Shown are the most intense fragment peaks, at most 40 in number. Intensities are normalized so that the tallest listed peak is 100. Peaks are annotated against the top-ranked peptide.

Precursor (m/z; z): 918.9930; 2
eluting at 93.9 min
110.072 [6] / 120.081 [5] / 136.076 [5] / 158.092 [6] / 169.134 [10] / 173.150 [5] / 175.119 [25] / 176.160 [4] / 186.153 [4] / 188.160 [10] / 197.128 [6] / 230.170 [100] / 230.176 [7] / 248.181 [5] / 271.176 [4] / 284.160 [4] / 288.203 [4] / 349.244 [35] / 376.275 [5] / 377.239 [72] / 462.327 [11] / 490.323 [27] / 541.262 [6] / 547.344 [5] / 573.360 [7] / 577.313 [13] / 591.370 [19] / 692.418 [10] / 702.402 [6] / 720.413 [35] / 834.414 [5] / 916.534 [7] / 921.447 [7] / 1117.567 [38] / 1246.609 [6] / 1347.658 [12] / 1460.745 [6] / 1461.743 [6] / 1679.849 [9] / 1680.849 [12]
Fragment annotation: 175.119 y1; 288.203 y2; 577.313 y5; 834.414 y8; 921.447 y9; 1117.567 y11; 1246.609 y12; 1347.658 y13; 1460.745 y14; 377.239 b1; 490.323 b2; 591.370 b3; 720.413 b4; 916.534 b6; 158.092 y1-NH3; 271.176 y2-NH3; 573.360 b3-H2O; 702.402 b4-H2O; 349.244 a1; 462.327 a2; 692.418 a4; 169.134 int. PV-CO; 197.128 int. PV; 284.160 int. PVS; 541.262 int. PVSGAE; 120.081 Imm-F; 230.170 intact tag; 1461.743 y14 M+1
Putative peptide: (+229.16)-FITEPVSGAEMGTLR
Assignment confidence: 0.99
Chemical formula: C78[13C]4H134N19[15N]O25S
Theoretical neutral mass: 1835.9654 Da
Bond coverage: 9 of 14
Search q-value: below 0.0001
Protein: Cingulin (CGN, Q9P2M7)
Location: 22-36

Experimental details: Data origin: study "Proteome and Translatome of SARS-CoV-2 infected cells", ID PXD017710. Biological source: Homo sapiens. Recorded for this sample: run type: fraction series; material: cells; fraction: 4. The protein sample was treated with trypsin for digestion. For these measurements the instrument was Q Exactive HF and fragmentation was done by HCD.